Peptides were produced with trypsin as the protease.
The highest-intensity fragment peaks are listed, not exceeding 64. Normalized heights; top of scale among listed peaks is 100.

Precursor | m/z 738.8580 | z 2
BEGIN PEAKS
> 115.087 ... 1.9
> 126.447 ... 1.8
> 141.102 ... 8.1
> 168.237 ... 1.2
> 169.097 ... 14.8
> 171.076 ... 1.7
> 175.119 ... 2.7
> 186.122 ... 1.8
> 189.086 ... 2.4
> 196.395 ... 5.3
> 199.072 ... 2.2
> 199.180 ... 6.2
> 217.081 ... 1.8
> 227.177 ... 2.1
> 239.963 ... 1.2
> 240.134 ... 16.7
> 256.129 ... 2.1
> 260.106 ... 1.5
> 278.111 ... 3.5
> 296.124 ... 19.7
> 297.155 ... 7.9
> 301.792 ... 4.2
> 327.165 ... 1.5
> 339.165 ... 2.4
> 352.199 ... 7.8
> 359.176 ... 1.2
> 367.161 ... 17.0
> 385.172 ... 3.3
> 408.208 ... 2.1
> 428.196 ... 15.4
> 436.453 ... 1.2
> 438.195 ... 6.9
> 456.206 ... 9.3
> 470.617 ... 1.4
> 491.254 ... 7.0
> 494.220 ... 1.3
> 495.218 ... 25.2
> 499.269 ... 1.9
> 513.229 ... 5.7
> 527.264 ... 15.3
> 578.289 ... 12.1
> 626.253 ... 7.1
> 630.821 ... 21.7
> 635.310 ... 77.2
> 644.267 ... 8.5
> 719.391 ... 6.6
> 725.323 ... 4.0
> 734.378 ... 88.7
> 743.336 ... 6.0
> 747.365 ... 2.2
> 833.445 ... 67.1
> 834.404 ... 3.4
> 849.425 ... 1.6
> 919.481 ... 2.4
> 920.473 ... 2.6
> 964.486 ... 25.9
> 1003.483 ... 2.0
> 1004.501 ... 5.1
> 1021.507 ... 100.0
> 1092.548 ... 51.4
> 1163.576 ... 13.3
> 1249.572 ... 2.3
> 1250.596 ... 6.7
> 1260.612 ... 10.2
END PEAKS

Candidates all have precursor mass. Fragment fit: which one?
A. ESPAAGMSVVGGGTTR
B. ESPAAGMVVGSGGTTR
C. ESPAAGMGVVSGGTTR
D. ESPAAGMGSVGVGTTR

The answer is B. Matched ions (b and y): 14 for A, 17 for B, 15 for C and 13 for D.

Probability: 0.99
Peak labels: y11 1021.507, y8 734.378, y7 635.310, y9 833.445, y12 1092.548, y10 964.486, b6-H2O 495.218, y14²⁺ 630.821, b3-H2O 296.124, b4-H2O 367.161, int PAA 240.134, int PAAGM 428.196, int PAAGMV 527.264, int PA 169.097, y13 1163.576, y6 578.289, b5 456.206, b7 644.267, int PA-CO 141.102, int PAAG 297.155, b7-H2O 626.253, y5 491.254, b5-H2O 438.195, b8 743.336, b6 513.229, b8-H2O 725.323, b4 385.172, y1 175.119, a2 189.086, b2-H2O 199.072, int SPA 256.129, b2 217.081, int AGM 260.106, int SPAA 327.165, y8-NH3²⁺ 359.176